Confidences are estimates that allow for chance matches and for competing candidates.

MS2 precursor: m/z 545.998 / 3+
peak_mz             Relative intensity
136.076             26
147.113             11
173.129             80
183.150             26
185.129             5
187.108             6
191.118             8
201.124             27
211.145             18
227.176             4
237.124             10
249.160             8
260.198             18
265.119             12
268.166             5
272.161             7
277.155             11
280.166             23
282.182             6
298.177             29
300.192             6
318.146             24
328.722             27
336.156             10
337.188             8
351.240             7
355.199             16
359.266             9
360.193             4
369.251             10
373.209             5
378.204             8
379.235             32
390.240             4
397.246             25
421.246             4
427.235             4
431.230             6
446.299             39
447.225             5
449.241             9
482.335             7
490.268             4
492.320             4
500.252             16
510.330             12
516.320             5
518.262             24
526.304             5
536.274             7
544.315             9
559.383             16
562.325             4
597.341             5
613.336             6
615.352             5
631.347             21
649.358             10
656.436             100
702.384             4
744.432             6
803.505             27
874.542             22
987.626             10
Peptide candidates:
1. SLATYLLAFPISVLK - secure
Chemical formula: C80H130N16O20
Explained intensity: 82%
Bond coverage: 13 of 14
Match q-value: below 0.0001
Observed mass: 1634.972 Da
Order not shown by the fragments: S1-L2
Peak annotations:
  147.113 y1 +K
  260.198 y2 +L
  359.266 y3 +V
  446.299 y4 +S
  559.383 y5 +I
  656.436 y6 +P
  328.722 y6 2+
  803.505 y7 +F
  874.542 y8 +A
  987.626 y9 +L
  201.124 b2 +SL
  272.161 b3 +A
  373.209 b4 +T
  536.274 b5 +Y
  649.358 b6 +L
  355.199 b4-H2O
  518.262 b5-H2O
  631.347 b6-H2O
  744.432 b7-H2O
  173.129 a2
  183.150 internal PI-CO
  185.129 internal LA
  187.108 internal SV
  211.145 internal PI
  227.176 internal LL
  237.124 internal TY-CO
  249.160 internal YL-CO
  265.119 internal TY
  277.155 internal YL
  280.166 internal PIS-H2O
  282.182 internal ISV-H2O
  298.177 internal PIS
  300.192 internal ISV
  318.146 internal ATY-H2O
  336.156 internal ATY
  360.193 internal TYL-H2O
  378.204 internal TYL
  390.240 internal YLL
  397.246 internal PISV
  449.241 internal LATY
  510.330 internal PISVL
  136.076 Imm-Y

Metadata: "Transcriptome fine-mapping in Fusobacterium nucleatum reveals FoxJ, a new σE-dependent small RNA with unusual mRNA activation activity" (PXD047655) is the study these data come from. Material from Fusobacterium nucleatum subsp. nucleatum ATCC 23726 was analysed. Sample details: strain: ATCC 23726; material: cells; genome: NZ_CP028109.1. Cleavage enzyme: trypsin. Recorded with HCD fragmentation (instrument: Orbitrap Fusion).